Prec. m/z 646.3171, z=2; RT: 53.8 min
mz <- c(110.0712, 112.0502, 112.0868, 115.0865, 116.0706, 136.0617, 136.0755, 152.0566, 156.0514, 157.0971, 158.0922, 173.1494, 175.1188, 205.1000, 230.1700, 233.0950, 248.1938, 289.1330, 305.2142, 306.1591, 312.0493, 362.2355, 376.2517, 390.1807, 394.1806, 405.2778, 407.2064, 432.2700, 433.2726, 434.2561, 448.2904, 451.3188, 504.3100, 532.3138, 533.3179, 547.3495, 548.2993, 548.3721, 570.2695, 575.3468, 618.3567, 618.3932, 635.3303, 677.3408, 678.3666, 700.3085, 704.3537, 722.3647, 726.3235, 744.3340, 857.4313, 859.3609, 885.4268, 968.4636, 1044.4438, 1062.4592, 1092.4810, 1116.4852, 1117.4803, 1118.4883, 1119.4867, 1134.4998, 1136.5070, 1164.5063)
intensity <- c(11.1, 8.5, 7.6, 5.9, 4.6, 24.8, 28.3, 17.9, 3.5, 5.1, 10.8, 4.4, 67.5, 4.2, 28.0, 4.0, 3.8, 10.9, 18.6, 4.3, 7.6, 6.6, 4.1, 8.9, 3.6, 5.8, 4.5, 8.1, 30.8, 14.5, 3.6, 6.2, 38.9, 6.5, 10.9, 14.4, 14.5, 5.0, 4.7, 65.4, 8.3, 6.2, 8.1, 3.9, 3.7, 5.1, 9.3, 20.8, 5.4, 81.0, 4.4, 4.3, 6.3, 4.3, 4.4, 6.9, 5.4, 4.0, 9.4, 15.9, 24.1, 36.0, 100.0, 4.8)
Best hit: [+304.2071]-GADSSYTMR
Confidence: very strong, 99%
Modifications: a TMTpro tag on the N-terminus
Elemental formula: C47[13C]7H87N13[15N]2O19S
Bond coverage: 8 of 8
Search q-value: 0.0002
Identified fragments:
112.0868 R-NH3 immonium
136.0755 Y immonium
158.0922 y_1-NH3
175.1188 y_1
289.1330 y_2-NH3
305.2142 cleaved tag
306.1591 y_2
362.2355 b_1
390.1807 y_3-NH3
405.2778 a_2
407.2064 y_3
433.2726 b_2
548.2993 b_3
570.2695 y_4
635.3303 b_4
704.3537 b_5-H2O
722.3647 b_5
726.3235 y_6-H2O
744.3340 y_6
857.4313 a_6
859.3609 y_7
885.4268 b_6
968.4636 b_7-H2O

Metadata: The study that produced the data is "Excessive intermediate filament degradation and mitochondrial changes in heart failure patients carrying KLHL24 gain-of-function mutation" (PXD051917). The sample was obtained from Homo sapiens. The study asks how a gain-of-function mutation in the ubiquitin ligase adaptor KLHL24 causes heart failure. It compares patient-derived induced pluripotent stem cell cardiomyocytes carrying the mutation with gene-repaired isogenic controls by TMT proteomics, and patient left ventricle tissue with control tissue by label-free proteomics. Cleavage enzyme: trypsin. Data were collected with HCD fragmentation on Orbitrap Exploris 480.